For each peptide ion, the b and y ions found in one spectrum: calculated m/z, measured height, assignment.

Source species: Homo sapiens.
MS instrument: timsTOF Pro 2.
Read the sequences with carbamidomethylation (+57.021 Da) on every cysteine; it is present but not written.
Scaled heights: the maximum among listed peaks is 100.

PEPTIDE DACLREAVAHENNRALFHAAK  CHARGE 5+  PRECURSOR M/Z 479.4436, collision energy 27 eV
218.150 48 y2
289.187 100 y3
347.102 59 b3
426.246 86 y4
514.293 68 y9++
571.315 85 y10++
573.314 40 y5
616.287 27 b5
635.836 59 y11++
704.366 63 y12++
739.884 54 y13++
745.330 34 b6
757.436 56 y7
816.367 41 b7
889.458 37 y16++
984.479 46 b17++
986.472 31 b9

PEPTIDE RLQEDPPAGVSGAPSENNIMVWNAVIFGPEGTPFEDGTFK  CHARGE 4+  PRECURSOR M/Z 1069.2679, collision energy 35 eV
294.181 49 y2
452.250 56 y4
470.724 54 y8++
482.746 60 b9++
532.280 43 b10++
567.277 32 y5
604.307 56 b12++
639.826 100 b13++
642.321 30 b5
662.806 47 y12++
691.317 53 y13++
764.851 51 y14++
821.393 25 y15++
843.388 23 y7
853.411 38 b17++
906.446 32 y17++
940.441 47 y8
966.974 35 b19++
1032.494 35 b20++
1041.489 4 y9
1063.553 29 b10
1098.510 23 y10
1106.042 26 y20++
1150.585 3 b11
1171.562 26 y21++
1175.068 15 b22++
1267.608 25 b24++
1278.644 25 b13
1317.142 57 b25++
1324.606 32 y12
1373.684 32 b26++
1375.696 43 b14
1381.627 48 y13
1447.219 22 b27++
1475.729 35 b28++
1498.710 29 y27++
1528.695 31 y14
1641.780 11 y15

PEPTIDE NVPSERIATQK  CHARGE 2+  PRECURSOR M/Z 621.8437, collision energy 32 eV
275.171 99 y2
376.219 100 y3
716.441 92 y6
867.468 73 b8
968.516 50 b9
1029.569 79 y9

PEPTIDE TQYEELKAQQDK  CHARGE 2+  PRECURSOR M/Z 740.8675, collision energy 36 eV
230.114 100 b2
390.198 57 y3
393.177 75 b3
518.257 40 y4
522.219 66 b4
589.294 49 y5
651.262 52 b5
717.389 73 y6
764.346 71 b6
830.473 62 y7
959.516 43 y8
963.478 38 b8
1088.558 60 y9
1219.595 43 b10
1251.622 51 y10
1334.622 61 b11

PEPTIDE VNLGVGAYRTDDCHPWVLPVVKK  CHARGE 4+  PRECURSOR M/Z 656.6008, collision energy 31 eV
275.208 55 y2
374.276 51 y3
384.224 54 b4
533.345 35 y9++
570.397 47 y5
601.874 5 y10++
681.889 100 y11++
782.550 27 y7
1065.682 36 y9
1071.052 59 y18++
1125.560 45 b20++

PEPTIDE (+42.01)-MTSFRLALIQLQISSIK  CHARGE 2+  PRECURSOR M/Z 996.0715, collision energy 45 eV
434.261 54 y4
675.404 100 y6
849.429 7 b7
916.546 62 y8
1075.597 51 b9
1142.714 64 y10
1203.655 71 b10
1213.751 7 y11
1444.798 7 b12

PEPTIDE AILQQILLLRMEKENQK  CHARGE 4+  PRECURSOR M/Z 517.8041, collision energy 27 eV
389.214 34 y3
518.257 37 y4
554.330 42 b5
588.314 98 y9++
644.856 100 y10++
701.398 66 y11++
757.940 51 y12++
821.969 71 y13++
885.998 31 y14++
1175.620 33 y9

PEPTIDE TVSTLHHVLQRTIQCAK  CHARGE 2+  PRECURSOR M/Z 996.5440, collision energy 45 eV
201.123 6 b2
639.346 38 b6
776.405 37 b7
875.473 33 b8
988.557 100 b9
1004.531 25 y8
1116.616 67 b10
1353.742 64 y11
1490.801 39 y12